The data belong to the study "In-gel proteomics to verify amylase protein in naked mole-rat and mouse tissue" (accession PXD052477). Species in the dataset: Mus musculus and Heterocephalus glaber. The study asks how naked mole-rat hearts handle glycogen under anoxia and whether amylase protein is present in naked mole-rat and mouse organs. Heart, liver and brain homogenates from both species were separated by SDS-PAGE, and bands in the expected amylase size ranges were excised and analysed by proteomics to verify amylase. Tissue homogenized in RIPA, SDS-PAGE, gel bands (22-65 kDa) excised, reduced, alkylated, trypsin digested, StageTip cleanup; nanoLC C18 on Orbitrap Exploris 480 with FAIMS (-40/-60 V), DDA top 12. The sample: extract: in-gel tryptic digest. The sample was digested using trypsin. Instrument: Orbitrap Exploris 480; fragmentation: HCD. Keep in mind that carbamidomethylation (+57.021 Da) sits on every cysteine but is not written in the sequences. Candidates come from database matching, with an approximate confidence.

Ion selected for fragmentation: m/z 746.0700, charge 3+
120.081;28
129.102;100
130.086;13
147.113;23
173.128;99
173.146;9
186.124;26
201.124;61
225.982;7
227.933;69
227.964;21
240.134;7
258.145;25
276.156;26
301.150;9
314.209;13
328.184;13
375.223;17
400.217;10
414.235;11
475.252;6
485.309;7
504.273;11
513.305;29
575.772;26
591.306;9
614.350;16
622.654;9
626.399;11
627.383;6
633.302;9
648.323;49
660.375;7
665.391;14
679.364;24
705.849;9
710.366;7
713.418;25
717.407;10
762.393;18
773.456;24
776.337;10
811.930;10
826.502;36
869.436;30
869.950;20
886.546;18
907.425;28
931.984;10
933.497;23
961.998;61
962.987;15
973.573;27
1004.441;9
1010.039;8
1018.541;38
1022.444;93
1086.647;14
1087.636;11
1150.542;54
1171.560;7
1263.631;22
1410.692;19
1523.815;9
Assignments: 147.11: y1 | 276.16: y2 | 375.22: y3 | 504.27: y4 | 591.31: y5 | 648.32: y6 | 907.43: y8 | 1022.44: y9 | 1150.54: y10 | 575.77: y10^2 | 1263.63: y11 | 1410.69: y12 | 705.85: y12^2 | 762.39: y13^2 | 811.93: y14^2 | 869.44: y15^2 | 933.50: y16^2 | 962.00: y17^2 | 1018.54: y18^2 | 679.36: y18^3 | 201.12: b2 | 314.21: b3 | 614.35: b6 | 713.42: b7 | 826.50: b8 | 973.57: b9 | 1086.65: b10 | 665.39: b12^2 | 129.10: y1-H2O | 130.09: y1-NH3 | 258.15: y2-H2O | 1004.44: y9-H2O | 1010.04: y18-NH3^2 | 173.13: a2 | 186.12: GK internal | 301.15: GKD internal | 328.18: DVL internal | 400.22: GKDV internal | 414.24: LGKD internal | 475.25: DVLF internal | 120.08: imm(F)
Putative peptide: SLLGKDVLFLKDCVGSEVEK - almost certain
PTMs: only the fixed ones
Elemental formula: C99H166N24O32S
Calculated mass: 2235.1821 Da
Mass error: +2.7 ppm
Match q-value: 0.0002
Species: Heterocephalus glaber
Order not shown by the fragments: S1-L2, C13-V14